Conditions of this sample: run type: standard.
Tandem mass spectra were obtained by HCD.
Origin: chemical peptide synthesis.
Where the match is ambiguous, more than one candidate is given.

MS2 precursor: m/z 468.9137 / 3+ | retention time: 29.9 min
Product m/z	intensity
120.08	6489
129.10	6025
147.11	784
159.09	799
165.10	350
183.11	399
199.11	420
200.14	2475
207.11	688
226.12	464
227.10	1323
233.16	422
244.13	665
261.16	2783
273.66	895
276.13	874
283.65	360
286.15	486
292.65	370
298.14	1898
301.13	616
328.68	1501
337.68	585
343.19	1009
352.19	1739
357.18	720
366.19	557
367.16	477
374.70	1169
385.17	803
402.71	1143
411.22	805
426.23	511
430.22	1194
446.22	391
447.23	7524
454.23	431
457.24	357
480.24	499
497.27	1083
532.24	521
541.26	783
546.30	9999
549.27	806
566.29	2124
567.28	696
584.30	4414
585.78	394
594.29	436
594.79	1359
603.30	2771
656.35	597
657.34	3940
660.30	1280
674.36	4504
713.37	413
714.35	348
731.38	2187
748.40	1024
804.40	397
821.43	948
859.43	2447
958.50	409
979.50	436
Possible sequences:
1) AKPEASFQVWNK	secure
Modified residues: none; Molecular formula: C65H97N17O18; Monoisotopic mass: 1403.7197 Da; Backbone bonds with an ion: 9 of 11
Fragment assignments: y1 = 147.11, y2 = 261.16, y3 = 447.23, y4 = 546.30, y4 2+ = 273.66, y5 = 674.36, y5 2+ = 337.68, y6 = 821.43, y6 2+ = 411.22, y8 = 979.50, y10 2+ = 603.30, b2 = 200.14, b4 = 426.23, b5 = 497.27, b6 = 584.30, b6 2+ = 292.65, b7 = 731.38, b7 2+ = 366.19, b8 = 859.43, b8 2+ = 430.22, b9 = 958.50, y1-H2O = 129.10, y2-NH3 = 244.13, y5-NH3 = 657.34, y6-NH3 = 804.40, y6-NH3 2+ = 402.71, y7-NH3 2+ = 446.22, y10-H2O 2+ = 594.29, y10-NH3 2+ = 594.79, b2-NH3 = 183.11, b5-NH3 = 480.24, b6-H2O = 566.29, b6-NH3 = 567.28, b6-H2O 2+ = 283.65, b7-H2O = 713.37, b7-NH3 = 714.35, b7-H2O 2+ = 357.18, internal PE-CO = 199.11, internal PE = 227.10, internal FQ = 276.13, internal VW = 286.15, internal PEA = 298.14, internal WN = 301.13, internal PEAS = 385.17, internal PEASF = 532.24, internal PEASFQ = 660.30, imm F = 120.08, imm W = 159.09